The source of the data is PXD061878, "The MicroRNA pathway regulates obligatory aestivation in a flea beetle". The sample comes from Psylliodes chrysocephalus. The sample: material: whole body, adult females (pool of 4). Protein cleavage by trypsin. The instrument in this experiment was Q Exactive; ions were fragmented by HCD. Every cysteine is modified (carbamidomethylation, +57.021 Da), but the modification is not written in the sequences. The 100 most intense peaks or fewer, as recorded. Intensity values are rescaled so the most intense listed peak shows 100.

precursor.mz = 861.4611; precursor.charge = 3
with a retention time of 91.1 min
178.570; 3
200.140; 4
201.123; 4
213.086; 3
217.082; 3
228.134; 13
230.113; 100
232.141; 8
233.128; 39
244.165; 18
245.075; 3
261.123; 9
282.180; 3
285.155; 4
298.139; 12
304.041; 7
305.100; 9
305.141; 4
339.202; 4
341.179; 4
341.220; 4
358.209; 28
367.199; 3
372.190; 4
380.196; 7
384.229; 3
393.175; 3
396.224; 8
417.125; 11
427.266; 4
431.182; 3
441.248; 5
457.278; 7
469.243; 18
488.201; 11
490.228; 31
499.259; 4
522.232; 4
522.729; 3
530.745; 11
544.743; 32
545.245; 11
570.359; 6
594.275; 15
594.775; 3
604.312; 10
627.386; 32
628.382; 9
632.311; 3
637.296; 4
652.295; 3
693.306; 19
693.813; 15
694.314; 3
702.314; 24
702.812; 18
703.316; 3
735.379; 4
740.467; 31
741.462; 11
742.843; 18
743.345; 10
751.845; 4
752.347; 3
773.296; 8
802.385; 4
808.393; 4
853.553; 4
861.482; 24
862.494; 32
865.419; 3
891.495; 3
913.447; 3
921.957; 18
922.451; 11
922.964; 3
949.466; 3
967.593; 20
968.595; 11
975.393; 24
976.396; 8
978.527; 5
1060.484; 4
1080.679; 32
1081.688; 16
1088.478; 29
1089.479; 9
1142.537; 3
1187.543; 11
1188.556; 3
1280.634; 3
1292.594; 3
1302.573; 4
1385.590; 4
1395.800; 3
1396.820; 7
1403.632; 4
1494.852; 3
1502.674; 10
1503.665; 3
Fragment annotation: y2 at 244.17, y3 at 358.21, y4 at 457.28, y5 at 570.36, y6 at 627.39, y7 at 740.47, y8 at 853.55, y9 at 967.59, y10 at 1080.68, y13 at 1395.80, b4 at 384.23, b5 at 499.26, b8^2 at 431.18, b9 at 975.39, b9^2 at 488.20, b10 at 1088.48, b10^2 at 544.74, b11 at 1187.54, b11^2 at 594.28, b12 at 1302.57, b13 at 1403.63, b13^2 at 702.31, b14 at 1502.67, b14^2 at 751.85, b15^2 at 808.39, b16^2 at 865.42, b17^2 at 921.96, y3-NH3 at 341.18, b13-H2O at 1385.59, b13-H2O^2 at 693.31, b14-H2O^2 at 742.84, b17-NH3^2 at 913.45, a10 at 1060.48, int(NI-CO) at 200.14, int(TV) at 201.12, int(DT) at 217.08, int(NI) at 228.13, int(INI) at 341.22, b10^2+i at 545.25, b11^2+i at 594.78, b13-H2O^2+i at 693.81, b13-H2O^2+2i at 694.31, b13^2+i at 702.81, b13^2+2i at 703.32, b14-H2O^2+i at 743.35, b14^2+i at 752.35, b17^2+i at 922.45, y9+i at 968.60, b9+i at 976.40, y10+i at 1081.69, b10+i at 1089.48, b11+i at 1188.56, b14+i at 1503.67
Best match: RGGLDSCDNIVDTVINILGLVNPK
Match probability: 0.99
Mods: only the fixed ones; Mass error: +3.1 ppm; Intensity explained: 56%; Bonds covered: 17 of 23; Source protein: Uncharacterized protein (PSYICH_LOCUS366, A0A9P0G6K5); Protein's organism: Psylliodes chrysocephalus; Order taken from the database: R1-L4, S6-D8, P23-K24